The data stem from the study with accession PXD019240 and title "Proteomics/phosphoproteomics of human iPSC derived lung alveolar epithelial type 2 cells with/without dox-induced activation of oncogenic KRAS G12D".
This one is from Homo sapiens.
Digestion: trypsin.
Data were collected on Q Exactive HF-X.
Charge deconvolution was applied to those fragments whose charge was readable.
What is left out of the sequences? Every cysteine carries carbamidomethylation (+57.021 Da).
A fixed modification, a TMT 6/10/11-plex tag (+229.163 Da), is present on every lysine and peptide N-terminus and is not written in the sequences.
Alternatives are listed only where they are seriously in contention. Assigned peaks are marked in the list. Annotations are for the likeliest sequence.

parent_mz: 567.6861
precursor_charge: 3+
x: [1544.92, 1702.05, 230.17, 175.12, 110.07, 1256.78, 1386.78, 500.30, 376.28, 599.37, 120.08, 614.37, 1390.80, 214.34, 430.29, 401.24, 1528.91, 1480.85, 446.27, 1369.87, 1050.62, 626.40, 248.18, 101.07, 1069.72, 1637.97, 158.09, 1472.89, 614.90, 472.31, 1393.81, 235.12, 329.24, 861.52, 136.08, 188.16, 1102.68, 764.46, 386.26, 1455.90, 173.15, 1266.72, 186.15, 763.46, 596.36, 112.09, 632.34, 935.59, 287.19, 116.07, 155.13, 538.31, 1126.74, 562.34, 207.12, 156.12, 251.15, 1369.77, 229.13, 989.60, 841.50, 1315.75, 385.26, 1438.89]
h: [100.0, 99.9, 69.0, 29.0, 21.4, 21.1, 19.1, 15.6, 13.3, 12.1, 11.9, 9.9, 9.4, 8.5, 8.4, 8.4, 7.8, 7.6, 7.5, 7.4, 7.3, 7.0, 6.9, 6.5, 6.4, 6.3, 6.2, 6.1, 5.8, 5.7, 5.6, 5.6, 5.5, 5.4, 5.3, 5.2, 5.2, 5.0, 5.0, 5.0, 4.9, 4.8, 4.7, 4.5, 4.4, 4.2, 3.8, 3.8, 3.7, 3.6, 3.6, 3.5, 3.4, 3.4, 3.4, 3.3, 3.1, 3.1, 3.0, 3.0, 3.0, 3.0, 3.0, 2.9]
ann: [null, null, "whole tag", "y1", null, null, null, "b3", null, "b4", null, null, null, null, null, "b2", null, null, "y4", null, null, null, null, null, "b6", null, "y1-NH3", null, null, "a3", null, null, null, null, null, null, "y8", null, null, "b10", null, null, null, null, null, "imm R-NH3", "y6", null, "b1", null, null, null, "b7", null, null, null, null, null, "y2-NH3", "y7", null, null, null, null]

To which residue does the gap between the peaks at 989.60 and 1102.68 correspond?
The distance between the peaks is 113.08, which fits the residue mass of leucine or isoleucine (L/I), 113.08.

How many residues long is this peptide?
The peptide has 12 residues.

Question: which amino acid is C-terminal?
Arginine, i.e. R.

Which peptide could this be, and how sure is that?
GNVVLKGELSAR, near certain

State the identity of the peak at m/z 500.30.
The peak at m/z 500.30 belongs to b3, i.e. the first 3 residues (GNV), charge 1+.

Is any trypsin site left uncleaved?
1 skipped, after K6.